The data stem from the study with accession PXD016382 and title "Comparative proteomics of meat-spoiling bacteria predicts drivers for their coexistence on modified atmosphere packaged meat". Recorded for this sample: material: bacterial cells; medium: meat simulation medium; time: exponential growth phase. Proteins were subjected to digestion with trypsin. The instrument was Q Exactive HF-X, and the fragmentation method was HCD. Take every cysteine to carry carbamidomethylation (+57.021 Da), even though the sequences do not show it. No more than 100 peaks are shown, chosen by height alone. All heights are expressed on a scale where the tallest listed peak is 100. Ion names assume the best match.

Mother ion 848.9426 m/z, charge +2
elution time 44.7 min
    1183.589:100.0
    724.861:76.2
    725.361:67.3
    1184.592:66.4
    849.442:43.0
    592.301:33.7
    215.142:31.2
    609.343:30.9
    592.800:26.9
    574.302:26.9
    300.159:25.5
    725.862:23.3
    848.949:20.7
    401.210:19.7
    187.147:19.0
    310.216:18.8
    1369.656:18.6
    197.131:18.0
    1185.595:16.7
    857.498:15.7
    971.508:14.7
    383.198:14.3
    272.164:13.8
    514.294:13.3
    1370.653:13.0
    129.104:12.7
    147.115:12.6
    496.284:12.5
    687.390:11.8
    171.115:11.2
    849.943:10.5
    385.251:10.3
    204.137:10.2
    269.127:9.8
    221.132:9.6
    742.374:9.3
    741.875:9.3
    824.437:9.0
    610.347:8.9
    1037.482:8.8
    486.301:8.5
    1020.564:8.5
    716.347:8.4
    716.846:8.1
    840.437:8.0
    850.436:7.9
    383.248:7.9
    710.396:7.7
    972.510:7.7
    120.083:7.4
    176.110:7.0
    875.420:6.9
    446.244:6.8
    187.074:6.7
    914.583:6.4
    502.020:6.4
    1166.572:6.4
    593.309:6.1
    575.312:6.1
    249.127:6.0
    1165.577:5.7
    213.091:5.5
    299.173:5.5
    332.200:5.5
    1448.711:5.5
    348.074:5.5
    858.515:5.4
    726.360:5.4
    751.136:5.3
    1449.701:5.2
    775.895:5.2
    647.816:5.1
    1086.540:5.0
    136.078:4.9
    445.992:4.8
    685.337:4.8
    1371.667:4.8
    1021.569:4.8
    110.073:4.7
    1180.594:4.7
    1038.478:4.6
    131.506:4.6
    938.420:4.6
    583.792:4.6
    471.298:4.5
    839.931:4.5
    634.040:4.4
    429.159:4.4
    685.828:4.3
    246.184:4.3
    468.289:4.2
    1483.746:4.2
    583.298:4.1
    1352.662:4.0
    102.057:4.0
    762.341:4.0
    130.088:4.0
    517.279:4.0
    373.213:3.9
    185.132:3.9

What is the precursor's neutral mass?
Neutral mass = 2 × (m/z − 1.00728) = 1695.871 Da.

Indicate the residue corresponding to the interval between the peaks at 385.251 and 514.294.
Delta = 129.043; match: glutamate (E) (residue mass 129.043).

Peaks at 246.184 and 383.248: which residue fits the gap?
Gap of 137.064 observed, consistent with residue mass 137.059 for histidine (H).

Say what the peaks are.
[(147.12, "y1 +K"), (246.18, "y2 +V"), (383.25, "y3 +H"), (609.34, "y5 +PE"), (710.40, "y6 +T"), (824.44, "y7 +N"), (971.51, "y8 +F"), (1086.54, "y9 +D"), (1183.59, "y10 +P"), (592.30, "y10^2+"), (1369.66, "y12 +GE"), (685.34, "y12^2+"), (741.88, "y13^2+ +L"), (215.14, "b2 +LT"), (385.25, "b4 +LG"), (514.29, "b5 +E"), (775.90, "b14^2+"), (129.10, "y1-H2O"), (130.09, "y1-NH3"), (1165.58, "y10-H2O"), (1166.57, "y10-NH3"), (583.30, "y10-H2O^2+"), (647.82, "y11-H2O^2+"), (197.13, "b2-H2O"), (310.22, "b3-H2O"), (496.28, "b5-H2O"), (187.15, "a2"), (486.30, "a5"), (839.93, "precursor-H2O^2+"), (840.44, "precursor-NH3^2+"), (171.12, "LG internal"), (187.07, "GE internal"), (213.09, "PD internal"), (272.16, "TLG internal"), (300.16, "LGE internal"), (401.21, "TLGE internal"), (102.06, "imm. E"), (110.07, "imm. H"), (120.08, "imm. F"), (592.80, "y10^2+ isotope"), (610.35, "y5 isotope"), (742.37, "y13^2+ isotope"), (972.51, "y8 isotope"), (1184.59, "y10 isotope"), (1185.60, "y10 2nd isotope"), (1370.65, "y12 isotope"), (1371.67, "y12 2nd isotope")]

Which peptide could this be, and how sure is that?
1. LTLGEPDFNTPEHVK	99%
Apparently also in the isolation window: FTPGNCYGLIGANGAGK (2+, m/z 848.92): y2 204.14, b2 249.13, y4 332.20, y5 446.24, y6 517.28, y7 574.30, y8 687.39, y10 857.50, y11 1020.56, y12 1180.59, y15 1448.71